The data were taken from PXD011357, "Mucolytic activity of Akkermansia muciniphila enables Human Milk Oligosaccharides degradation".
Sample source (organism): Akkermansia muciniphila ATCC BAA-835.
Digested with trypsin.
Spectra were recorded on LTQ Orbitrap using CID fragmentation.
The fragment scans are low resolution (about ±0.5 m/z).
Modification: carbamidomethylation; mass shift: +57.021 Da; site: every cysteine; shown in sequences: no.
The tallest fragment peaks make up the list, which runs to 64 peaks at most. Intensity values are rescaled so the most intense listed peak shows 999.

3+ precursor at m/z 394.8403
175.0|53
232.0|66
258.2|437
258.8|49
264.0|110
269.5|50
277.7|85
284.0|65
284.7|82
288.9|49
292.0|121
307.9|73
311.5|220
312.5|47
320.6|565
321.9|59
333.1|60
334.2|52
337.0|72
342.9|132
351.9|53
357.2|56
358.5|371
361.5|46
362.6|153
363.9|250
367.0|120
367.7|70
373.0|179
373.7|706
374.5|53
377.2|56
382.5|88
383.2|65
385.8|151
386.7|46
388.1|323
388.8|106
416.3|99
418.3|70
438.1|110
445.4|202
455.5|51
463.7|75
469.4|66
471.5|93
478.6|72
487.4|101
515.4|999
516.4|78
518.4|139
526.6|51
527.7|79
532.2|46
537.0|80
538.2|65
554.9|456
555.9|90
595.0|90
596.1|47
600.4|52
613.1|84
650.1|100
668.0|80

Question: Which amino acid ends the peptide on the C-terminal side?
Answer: Lysine, written K.

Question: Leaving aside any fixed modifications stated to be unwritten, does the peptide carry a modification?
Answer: Yes; oxidation on M1.

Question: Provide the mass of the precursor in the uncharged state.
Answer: Neutral mass: 1181.499 Da; formula: (m/z − 1.00728) × 3.

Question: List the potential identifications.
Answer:
#1 M[Oxidation]CCSIPDRK	very high

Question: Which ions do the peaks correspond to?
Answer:
418.3  y3
515.4  y4
258.2  y4 2+
358.5  y6 2+
438.1  y7 2+
518.4  y8 2+
307.9  b2
554.9  b4
516.4  y4 iso1
555.9  b4 iso1